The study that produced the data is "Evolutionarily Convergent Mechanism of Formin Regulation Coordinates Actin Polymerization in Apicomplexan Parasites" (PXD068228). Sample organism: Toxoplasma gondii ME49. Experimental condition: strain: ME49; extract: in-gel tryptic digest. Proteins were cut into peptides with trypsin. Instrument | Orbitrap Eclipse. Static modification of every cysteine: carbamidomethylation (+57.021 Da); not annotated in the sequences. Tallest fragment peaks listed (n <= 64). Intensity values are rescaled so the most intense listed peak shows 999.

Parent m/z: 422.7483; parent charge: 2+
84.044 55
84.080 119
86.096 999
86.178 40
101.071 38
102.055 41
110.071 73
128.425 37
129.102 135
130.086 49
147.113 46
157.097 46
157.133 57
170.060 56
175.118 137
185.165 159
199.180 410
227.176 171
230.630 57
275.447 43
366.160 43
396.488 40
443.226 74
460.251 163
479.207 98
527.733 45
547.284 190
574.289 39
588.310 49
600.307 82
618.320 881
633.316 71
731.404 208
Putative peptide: LLASPSTR, 99%
Mods: none; Calculated mass: 843.4814 Da; Bond coverage: 5 of 7; Precursor neutral mass: 843.482 Da; Residues whose order the peaks leave open: P5-T7
Assigned peaks: L/I immonium 86.096, y(1)+ 175.118, a(2)+ 199.180, b(2)+ 227.176, y(4)++ 230.630, y(4)-NH3+ 443.226, y(4)+ 460.251, y(5)+ 547.284, y(6)-H2O+ 600.307, y(6)+ 618.320, y(7)+ 731.404